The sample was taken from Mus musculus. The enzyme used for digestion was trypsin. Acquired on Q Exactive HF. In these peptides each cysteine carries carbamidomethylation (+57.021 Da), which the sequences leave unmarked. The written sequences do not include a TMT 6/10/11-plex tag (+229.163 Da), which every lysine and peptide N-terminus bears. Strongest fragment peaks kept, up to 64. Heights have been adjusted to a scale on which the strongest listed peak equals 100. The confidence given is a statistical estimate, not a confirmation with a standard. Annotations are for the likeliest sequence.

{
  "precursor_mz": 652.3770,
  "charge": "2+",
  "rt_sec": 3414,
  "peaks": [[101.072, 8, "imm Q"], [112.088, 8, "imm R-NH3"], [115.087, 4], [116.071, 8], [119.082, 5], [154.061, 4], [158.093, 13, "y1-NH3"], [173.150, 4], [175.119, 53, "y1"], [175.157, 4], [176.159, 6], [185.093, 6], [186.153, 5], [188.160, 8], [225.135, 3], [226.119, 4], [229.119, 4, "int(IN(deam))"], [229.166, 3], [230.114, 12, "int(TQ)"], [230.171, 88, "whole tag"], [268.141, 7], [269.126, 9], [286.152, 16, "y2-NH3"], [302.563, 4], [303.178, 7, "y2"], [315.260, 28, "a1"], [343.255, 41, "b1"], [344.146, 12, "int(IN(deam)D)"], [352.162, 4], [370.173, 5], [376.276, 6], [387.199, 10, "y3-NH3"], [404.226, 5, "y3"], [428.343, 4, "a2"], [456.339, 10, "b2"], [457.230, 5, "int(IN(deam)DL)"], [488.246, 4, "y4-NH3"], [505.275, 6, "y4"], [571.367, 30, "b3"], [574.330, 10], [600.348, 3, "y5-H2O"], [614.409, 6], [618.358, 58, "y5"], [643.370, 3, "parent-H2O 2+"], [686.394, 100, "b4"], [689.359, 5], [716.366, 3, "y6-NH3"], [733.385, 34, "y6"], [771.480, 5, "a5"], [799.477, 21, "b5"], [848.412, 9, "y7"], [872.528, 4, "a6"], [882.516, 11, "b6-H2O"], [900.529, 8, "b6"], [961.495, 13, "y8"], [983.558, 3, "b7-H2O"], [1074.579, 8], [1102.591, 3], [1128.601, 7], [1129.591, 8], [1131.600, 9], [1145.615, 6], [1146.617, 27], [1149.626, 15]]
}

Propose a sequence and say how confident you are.
LIN(deam)DLTTQR
Certainty: 99%

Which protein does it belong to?
Myosin-2 (Myh2, G3UW82), residues 1276 to 1284.

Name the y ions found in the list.
y1, y2, y3, y4, y5, y6, y7 and y8.